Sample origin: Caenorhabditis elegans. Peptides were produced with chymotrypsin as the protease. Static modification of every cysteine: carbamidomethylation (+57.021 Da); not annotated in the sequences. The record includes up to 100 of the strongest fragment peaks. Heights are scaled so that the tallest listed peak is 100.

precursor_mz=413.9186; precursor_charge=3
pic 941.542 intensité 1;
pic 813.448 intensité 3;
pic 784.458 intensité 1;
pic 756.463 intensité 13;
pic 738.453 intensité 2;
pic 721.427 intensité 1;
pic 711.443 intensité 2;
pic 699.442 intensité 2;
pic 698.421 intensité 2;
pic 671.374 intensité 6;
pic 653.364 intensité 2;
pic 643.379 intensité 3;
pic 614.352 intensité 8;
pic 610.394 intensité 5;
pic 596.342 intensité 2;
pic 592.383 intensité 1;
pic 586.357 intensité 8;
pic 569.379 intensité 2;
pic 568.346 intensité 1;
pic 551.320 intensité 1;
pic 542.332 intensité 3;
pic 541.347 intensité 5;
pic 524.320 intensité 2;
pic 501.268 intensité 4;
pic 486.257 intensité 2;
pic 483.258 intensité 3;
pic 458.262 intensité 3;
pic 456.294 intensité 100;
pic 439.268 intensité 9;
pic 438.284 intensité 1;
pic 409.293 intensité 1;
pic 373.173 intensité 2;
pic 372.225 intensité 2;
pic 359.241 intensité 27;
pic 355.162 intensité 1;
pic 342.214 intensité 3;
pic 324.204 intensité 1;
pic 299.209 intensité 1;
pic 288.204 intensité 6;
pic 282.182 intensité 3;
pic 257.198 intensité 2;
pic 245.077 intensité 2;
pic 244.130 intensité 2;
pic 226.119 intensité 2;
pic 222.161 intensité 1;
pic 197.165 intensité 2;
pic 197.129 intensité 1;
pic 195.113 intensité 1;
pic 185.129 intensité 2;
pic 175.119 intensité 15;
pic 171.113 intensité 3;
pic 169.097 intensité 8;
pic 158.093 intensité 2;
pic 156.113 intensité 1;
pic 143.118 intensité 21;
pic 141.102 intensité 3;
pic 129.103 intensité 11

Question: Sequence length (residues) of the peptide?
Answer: Residue count: 11.

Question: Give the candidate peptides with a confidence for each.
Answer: GLKKDELPAIR
Assignment confidence: secure

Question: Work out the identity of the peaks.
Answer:
b3-18^2 141.102
a2 143.118
y1-17 158.093
internal-PA 169.097
b2 171.113
y1 175.119
internal-AI 185.129
internal-KD 244.130
internal-DE 245.077
internal-KK 257.198
b3-17 282.182
y2 288.204
b3 299.209
y3-17 342.214
internal-KDE-18 355.162
y3 359.241
internal-KKD 372.225
internal-KDE 373.173
b4-18 409.293
y4-18 438.284
y4-17 439.268
y4 456.294
internal-KDEL 486.257
internal-KKDE 501.268
b5-18 524.320
b5 542.332
y5 569.379
a6 643.379
b6-18 653.364
b6 671.374
y6 698.421
a7 756.463
b7 784.458
y7 813.448
y8 941.542

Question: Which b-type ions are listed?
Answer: b2, b3, b5, b6 and b7.

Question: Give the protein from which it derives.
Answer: Protein disulfide-isomerase 2 (pdi-2, Q17770), residues 302 to 312.

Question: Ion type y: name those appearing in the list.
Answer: y1, y2, y3, y4, y5, y6, y7 and y8.

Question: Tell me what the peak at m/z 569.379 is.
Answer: Identity of m/z 569.379: y5 - the last 5 residues (LPAIR), charge 1+.